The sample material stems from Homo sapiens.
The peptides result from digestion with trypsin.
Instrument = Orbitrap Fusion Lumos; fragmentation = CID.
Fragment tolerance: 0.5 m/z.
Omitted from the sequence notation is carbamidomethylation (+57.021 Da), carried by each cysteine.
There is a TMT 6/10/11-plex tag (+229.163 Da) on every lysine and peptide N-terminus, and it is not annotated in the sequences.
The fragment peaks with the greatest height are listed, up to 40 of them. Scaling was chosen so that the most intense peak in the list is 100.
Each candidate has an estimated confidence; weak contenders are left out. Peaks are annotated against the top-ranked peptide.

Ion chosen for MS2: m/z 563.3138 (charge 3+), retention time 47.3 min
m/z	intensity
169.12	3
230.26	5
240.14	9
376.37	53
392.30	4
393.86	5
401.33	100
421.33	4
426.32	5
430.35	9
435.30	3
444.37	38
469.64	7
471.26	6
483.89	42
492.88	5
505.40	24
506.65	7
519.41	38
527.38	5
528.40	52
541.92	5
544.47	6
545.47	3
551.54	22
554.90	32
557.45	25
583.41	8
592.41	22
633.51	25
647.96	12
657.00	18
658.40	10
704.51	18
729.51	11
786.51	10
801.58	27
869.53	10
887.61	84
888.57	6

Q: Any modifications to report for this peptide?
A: No reportable modification.

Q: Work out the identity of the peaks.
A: 376.37 y1 +K, 505.40 y2 +E, 633.51 y4 +AG, 704.51 y5 +A, 801.58 y6 +P, 401.33 y6^2+, 658.40 b4, 729.51 b5 +A, 786.51 b6 +G, 393.86 b6^2+, 887.61 b7 +T, 444.37 b7^2+, 492.88 b8^2+ +P, 528.40 b9^2+ +A, 592.41 b11^2+ +AG, 544.47 y3-H2O, 392.30 y6-H2O^2+, 869.53 b7-H2O, 435.30 b7-H2O^2+, 483.89 b8-H2O^2+, 519.41 b9-H2O^2+, 554.90 b10-H2O^2+, 583.41 b11-H2O^2+, 647.96 b12-H2O^2+, 557.45 p-H2O^3+, 888.57 b7 13C

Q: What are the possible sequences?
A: EGLEAGTPAAGEK
How sure: secure